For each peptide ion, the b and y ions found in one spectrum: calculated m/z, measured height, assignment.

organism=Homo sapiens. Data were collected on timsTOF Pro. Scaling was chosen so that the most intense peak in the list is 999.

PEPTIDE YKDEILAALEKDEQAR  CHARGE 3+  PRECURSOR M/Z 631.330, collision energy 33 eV
    292.166; 303 (b2)
    373.693; 363 (y6++)
    374.215; 273 (y3)
    407.193; 333 (b3)
    417.224; 323 (b7++)
    438.215; 487 (y7++)
    452.742; 338 (b8++)
    494.757; 428 (y8++)
    503.257; 756 (y4)
    530.275; 462 (y9++)
    536.235; 204 (b4)
    565.794; 999 (y10++)
    618.284; 586 (y5)
    622.336; 820 (y11++)
    649.319; 303 (b5)
    678.878; 497 (y12++)
    743.399; 422 (y13++)
    746.379; 691 (y6)
    762.403; 353 (b6)
    800.912; 452 (y14++)
    833.440; 268 (b7)
    859.436; 99 (b15++)
    864.960; 432 (y15++)
    875.422; 701 (y7)
    904.477; 412 (b8)
    988.506; 298 (y8)
    1017.562; 249 (b9)
    1059.543; 288 (y9)
    1130.580; 338 (y10)
    1243.664; 214 (y11)
    1356.748; 65 (y12)

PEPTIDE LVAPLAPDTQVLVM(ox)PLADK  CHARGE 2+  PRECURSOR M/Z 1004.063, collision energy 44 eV
    213.160; 931 (b2)
    284.197; 999 (b3)
    494.334; 479 (b5)
    543.314; 890 (y5)
    565.371; 766 (b6)
    690.349; 520 (y6)
    902.502; 329 (y8)
    1006.557; 630 (b10)
    1105.625; 848 (b11)
    1442.756; 534 (y13)

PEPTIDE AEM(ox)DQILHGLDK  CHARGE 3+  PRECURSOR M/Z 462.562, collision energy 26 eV
    262.140; 728 (y2)
    285.156; 706 (y5++)
    341.698; 157 (y6++)
    348.122; 678 (b3)
    375.224; 157 (y3)
    398.240; 364 (y7++)
    432.245; 999 (y4)
    462.269; 542 (y8++)
    463.149; 392 (b4)
    506.232; 414 (b9++)
    519.783; 892 (y9++)
    569.304; 956 (y5)
    591.208; 200 (b5)
    593.300; 507 (y10++)
    657.822; 321 (y11++)
    682.388; 478 (y6)
    795.472; 371 (y7)
    923.531; 314 (y8)
    1038.558; 321 (y9)

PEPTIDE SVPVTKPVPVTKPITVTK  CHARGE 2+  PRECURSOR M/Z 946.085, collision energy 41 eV
    284.160; 458 (b3)
    347.229; 229 (y3)
    383.229; 468 (b4)
    448.277; 333 (y4)
    484.277; 968 (b5)
    612.372; 437 (b6)
    658.413; 656 (y6)
    808.493; 999 (b8)
    887.556; 759 (y8)
    1083.677; 229 (y10)
    1233.757; 437 (b12)
    1279.798; 572 (y12)

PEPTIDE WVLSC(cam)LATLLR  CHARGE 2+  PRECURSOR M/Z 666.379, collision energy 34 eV
    286.155; 869 (b2)
    288.203; 234 (y2)
    399.239; 437 (b3)
    401.287; 245 (y3)
    486.271; 276 (b4)
    502.335; 291 (y4)
    573.372; 666 (y5)
    646.302; 140 (b5)
    686.456; 650 (y6)
    759.386; 245 (b6)
    846.487; 286 (y7)
    933.519; 520 (y8)
    1046.603; 999 (y9)
    1145.671; 52 (y10)

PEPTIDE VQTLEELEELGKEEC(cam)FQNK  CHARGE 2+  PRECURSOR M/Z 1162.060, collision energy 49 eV
    228.134; 843 (b2)
    536.283; 270 (y4)
    571.309; 114 (b5)
    696.313; 999 (y5)
    700.351; 458 (b6)
    813.435; 114 (b7)
    954.399; 635 (y7)
    1071.521; 479 (b9)
    1139.515; 801 (y9)
    1184.604; 208 (b10)
    1510.684; 416 (y12)

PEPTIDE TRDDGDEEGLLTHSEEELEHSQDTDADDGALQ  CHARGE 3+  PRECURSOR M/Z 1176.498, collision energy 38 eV
    260.160; 543 (y2)
    388.219; 205 (y4)
    488.210; 385 (b4)
    503.246; 79 (y5)
    689.310; 771 (y7)
    720.323; 354 (b13++)
    828.361; 252 (b15++)
    1020.412; 370 (y10)
    1078.467; 999 (b19++)
    1088.449; 621 (b10)
    1220.523; 346 (y22++)
    1362.579; 228 (b24++)
    1420.092; 87 (b25++)
    1520.642; 566 (y28++)
    1570.638; 787 (b28++)

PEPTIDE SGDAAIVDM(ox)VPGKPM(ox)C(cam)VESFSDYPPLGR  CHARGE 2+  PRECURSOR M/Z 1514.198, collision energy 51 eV
    539.330; 136 (y5)
    614.314; 542 (b7)
    702.393; 999 (y6)
    729.341; 679 (b8)
    975.445; 395 (b10)
    1138.553; 752 (y10)
    1501.703; 382 (b15)

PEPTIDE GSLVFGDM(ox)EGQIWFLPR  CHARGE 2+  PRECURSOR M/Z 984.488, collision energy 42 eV
    258.145; 414 (b3)
    272.172; 596 (y2)
    357.213; 596 (b4)
    385.256; 676 (y3)
    504.282; 404 (b5)
    532.324; 494 (y4)
    561.303; 288 (b6)
    676.330; 348 (b7)
    718.404; 999 (y5)
    831.488; 303 (y6)
    952.408; 166 (b9)
    1016.568; 207 (y8)
    1137.488; 136 (b11)
    1145.610; 55 (y9)
    1250.572; 55 (b12)
    1292.646; 50 (y10)
    1407.673; 55 (y11)
    1464.694; 55 (y12)

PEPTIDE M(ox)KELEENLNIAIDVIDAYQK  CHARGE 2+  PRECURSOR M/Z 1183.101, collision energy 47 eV
    276.138; 897 (b2)
    405.180; 858 (b3)
    509.272; 743 (y4)
    518.264; 628 (b4)
    624.299; 768 (y5)
    647.307; 999 (b5)
    776.349; 717 (b6)
    836.451; 999 (y7)
    951.478; 871 (y8)
    1003.477; 141 (b8)
    1135.599; 704 (y10)
    1230.604; 397 (b10)
    1248.683; 320 (y11)
    1301.641; 346 (b11)
    1414.725; 512 (b12)

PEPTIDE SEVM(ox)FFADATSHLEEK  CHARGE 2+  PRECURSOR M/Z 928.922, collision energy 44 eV
    217.082; 829 (b2)
    276.155; 707 (y2)
    316.150; 531 (b3)
    405.198; 739 (y3)
    463.186; 999 (b4)
    518.282; 260 (y4)
    610.254; 388 (b5)
    655.341; 303 (y5)
    742.373; 446 (y6)
    757.323; 191 (b6)
    828.360; 197 (b7)
    843.421; 154 (y7)
    914.458; 218 (y8)
    943.387; 250 (b8)
    1029.485; 149 (y9)
    1100.522; 473 (y10)
    1247.590; 239 (y11)
    1394.659; 229 (y12)
    1581.689; 122 (b14)

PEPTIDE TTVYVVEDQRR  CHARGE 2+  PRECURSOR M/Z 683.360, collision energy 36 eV
    302.171; 639 (b3)
    459.279; 519 (y3)
    465.234; 130 (b4)
    564.303; 240 (b5)
    574.306; 100 (y4)
    663.371; 999 (b6)
    703.348; 100 (y5)
    802.417; 250 (y6)
    901.485; 519 (y7)
    1064.548; 400 (y8)

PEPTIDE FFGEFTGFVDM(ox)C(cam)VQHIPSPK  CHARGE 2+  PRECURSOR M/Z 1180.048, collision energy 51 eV
    244.166; 438 (y2)
    295.144; 429 (b2)
    331.198; 611 (y3)
    428.250; 999 (y4)
    481.208; 206 (b4)
    541.334; 363 (y5)
    628.277; 561 (b5)
    678.393; 206 (y6)
    729.324; 256 (b6)
    786.346; 413 (b7)
    806.452; 396 (y7)
    933.414; 198 (b8)
    1032.483; 206 (b9)
    1065.551; 215 (y9)
    1147.510; 239 (b10)
    1212.586; 99 (y10)
    1327.613; 413 (y11)
    1426.682; 190 (y12)

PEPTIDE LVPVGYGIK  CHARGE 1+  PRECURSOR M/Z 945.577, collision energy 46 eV
    310.213; 162 (b3)
    317.218; 185 (y3)
    466.302; 173 (b5)
    480.282; 343 (y4)
    537.303; 494 (y5)
    629.366; 132 (b6)
    636.372; 117 (y6)
    686.387; 200 (b7)
    733.424; 999 (y7)
    799.471; 313 (b8)
    832.493; 87 (y8)